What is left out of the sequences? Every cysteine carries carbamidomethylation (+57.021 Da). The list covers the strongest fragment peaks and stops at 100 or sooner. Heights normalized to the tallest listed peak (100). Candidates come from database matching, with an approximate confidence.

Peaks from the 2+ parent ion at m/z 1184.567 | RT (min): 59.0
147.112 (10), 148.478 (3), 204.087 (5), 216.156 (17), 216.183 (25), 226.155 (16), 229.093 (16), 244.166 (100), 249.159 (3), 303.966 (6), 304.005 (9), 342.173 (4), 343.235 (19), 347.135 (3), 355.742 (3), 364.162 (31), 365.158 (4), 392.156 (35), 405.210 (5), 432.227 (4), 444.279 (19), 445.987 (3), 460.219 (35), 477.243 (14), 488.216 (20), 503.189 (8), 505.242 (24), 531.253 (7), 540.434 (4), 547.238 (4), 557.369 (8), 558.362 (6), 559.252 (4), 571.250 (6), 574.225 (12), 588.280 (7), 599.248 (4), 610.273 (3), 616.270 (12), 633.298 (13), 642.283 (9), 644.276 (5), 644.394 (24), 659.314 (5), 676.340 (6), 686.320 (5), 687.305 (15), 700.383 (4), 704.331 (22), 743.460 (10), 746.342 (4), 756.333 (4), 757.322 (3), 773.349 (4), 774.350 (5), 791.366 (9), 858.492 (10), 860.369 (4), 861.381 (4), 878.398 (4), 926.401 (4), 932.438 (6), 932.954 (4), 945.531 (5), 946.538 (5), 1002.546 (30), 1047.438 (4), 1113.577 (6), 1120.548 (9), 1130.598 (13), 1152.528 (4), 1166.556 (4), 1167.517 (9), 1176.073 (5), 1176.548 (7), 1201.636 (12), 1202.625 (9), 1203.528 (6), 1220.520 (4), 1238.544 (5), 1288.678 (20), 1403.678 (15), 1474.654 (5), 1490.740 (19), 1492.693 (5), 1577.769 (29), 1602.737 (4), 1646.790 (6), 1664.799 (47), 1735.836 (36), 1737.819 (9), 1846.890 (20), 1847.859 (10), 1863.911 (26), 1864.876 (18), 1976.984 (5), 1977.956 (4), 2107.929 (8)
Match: GGNYIQASSSDSAQGSDVSLTVPK [confident]
Chemical formula: C98H158N28O40 | Theoretical neutral mass: 2367.1190 Da | Intensity explained: 69% | Backbone bonds with an ion: 21 of 23 | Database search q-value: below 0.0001 | Order not shown by the fragments: G1-N3
Fragment annotation: 147.11 y_1, 226.16 y_2-H2O, 229.09 b_3, 244.17 y_2, 343.24 y_3, 364.16 a_4, 392.16 b_4, 405.21 internal-YIQ, 444.28 y_4, 477.24 a_5, 488.22 b_5-NH3, 505.24 b_5, 557.37 y_5, 616.27 b_6-NH3, 633.30 b_6, 644.39 y_6, 676.34 a_7, 686.32 b_7-H2O, 687.31 b_7-NH3, 704.33 b_7, 743.46 y_7, 773.35 b_8-H2O, 774.35 b_8-NH3, 791.37 b_8, 858.49 y_8, 861.38 b_9-NH3, 878.40 b_9, 932.44 y_19++, 945.53 y_9, 946.54 y_9 13C, 1002.55 y_10, 1113.58 y_11-NH3, 1130.60 y_11, 1176.07 p-NH3++, 1201.64 y_12, 1220.52 b_13-H2O, 1238.54 b_13, 1288.68 y_13, 1403.68 y_14, 1490.74 y_15, 1577.77 y_16, 1646.79 y_17-H2O, 1664.80 y_17, 1735.84 y_18, 1846.89 y_19-NH3, 1863.91 y_19, 1976.98 y_20, 2107.93 b_22-NH3

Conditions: organism=Bos taurus. Sample conditions: material: testes parenchyma. Protease: trypsin. Data were collected with HCD fragmentation on Q Exactive.